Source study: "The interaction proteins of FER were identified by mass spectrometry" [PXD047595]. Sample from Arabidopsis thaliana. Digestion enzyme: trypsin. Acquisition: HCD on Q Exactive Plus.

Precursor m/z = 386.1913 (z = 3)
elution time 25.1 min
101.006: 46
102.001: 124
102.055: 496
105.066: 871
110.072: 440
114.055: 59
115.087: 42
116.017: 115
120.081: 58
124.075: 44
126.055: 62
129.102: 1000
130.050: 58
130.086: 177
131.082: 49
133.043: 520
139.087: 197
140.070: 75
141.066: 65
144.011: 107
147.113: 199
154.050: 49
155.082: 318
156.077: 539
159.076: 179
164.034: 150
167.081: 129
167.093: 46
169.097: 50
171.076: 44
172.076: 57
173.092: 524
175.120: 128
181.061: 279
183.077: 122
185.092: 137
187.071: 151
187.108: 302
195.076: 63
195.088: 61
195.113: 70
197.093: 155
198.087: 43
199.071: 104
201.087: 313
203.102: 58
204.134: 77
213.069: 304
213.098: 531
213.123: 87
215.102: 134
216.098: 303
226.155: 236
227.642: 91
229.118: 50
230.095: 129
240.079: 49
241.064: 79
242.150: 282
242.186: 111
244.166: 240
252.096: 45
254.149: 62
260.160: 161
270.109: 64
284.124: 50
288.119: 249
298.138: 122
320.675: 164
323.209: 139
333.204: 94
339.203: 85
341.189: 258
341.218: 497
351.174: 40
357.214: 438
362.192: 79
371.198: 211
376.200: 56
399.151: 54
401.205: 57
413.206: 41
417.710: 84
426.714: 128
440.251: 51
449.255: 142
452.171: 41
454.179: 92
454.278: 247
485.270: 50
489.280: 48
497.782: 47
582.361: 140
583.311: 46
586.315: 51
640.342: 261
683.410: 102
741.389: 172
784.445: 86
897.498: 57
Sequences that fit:
#1 SQAETGEIKGH, 0.99
PTMs: none | Formula: C47H77N15O19 | Intensity explained: 26% | Species: Arabidopsis thaliana | Observed mass: 1155.552 Da | Order not fixed by the main ion series: S1-Q2, A3-E4, G6-E7, I8-K9
Peak annotations:
156.08: y1
213.10: y2
454.28: y4
227.64: y4^2+
640.34: y6
320.68: y6^2+
741.39: y7
371.20: y7^2+
216.10: b2
195.09: y2-H2O
362.19: y7-H2O^2+
426.71: y8-H2O^2+
198.09: b2-H2O
199.07: b2-NH3
270.11: b3-NH3
399.15: b4-NH3
288.12: internal ETG
401.21: internal TGEI
102.06: immonium E
110.07: immonium H